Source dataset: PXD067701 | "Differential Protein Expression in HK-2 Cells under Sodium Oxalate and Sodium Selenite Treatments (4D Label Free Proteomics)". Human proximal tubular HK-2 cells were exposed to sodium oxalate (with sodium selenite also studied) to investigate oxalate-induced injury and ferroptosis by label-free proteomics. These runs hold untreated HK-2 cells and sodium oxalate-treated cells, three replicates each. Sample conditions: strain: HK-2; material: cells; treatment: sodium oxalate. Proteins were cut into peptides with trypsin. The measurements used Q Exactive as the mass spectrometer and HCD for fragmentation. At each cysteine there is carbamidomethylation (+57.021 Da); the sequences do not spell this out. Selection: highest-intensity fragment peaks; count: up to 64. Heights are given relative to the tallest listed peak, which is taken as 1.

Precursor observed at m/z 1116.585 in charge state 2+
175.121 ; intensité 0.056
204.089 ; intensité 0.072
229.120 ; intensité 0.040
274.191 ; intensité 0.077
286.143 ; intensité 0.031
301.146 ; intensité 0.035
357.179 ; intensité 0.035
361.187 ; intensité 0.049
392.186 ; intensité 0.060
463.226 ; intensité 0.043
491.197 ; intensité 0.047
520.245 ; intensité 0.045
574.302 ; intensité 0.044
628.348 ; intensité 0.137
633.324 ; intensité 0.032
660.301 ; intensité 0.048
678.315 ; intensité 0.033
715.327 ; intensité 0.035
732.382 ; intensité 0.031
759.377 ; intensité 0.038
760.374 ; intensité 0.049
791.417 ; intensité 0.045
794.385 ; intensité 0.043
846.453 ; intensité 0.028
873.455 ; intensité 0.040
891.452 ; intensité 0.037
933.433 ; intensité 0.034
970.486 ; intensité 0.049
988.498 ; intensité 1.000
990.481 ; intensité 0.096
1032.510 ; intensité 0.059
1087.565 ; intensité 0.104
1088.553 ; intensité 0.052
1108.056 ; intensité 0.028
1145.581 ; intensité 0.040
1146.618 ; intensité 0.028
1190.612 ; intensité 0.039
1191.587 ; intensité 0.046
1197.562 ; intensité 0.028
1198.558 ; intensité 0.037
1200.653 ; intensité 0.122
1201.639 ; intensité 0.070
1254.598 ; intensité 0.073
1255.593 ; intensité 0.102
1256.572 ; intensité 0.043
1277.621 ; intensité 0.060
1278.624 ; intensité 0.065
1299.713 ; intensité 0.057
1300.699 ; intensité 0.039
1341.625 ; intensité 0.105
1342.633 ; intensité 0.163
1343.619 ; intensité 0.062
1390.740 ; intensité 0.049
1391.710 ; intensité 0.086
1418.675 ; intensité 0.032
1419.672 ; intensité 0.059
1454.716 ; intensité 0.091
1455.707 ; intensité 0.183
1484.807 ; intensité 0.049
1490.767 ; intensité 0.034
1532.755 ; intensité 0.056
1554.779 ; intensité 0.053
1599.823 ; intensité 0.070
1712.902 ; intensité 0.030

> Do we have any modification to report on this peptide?
Nope.

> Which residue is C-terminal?
Arginine [R].

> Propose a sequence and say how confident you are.
GEVAYIDGQVLVPPGYGQDVR [0.99]

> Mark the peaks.
y1 (175.121), y2 (274.191), y5 (574.302), y7 (794.385), y8 (891.452), y9 (988.498), y10 (1087.565), y11 (1200.653), y12 (1299.713), y14 (1484.807), y15 (1599.823), y16 (1712.902), b3 (286.143), b4 (357.179), b5 (520.245), b6 (633.324), b9 (933.433), b10 (1032.510), b11 (1145.581), y9-H2O (970.486), y15-H2O++ (791.417), precursor-NH3++ (1108.056)
Likely interfering peptide: DLYANTVLSGGTTM(ox)YPGIADR/2 at m/z 1116.05, with b2 (229.120), y3 (361.187), b3 (392.186), b4 (463.226), y6 (628.348), b6 (678.315), y11 (1197.562), y12 (1254.598), y13 (1341.625), y14 (1454.716)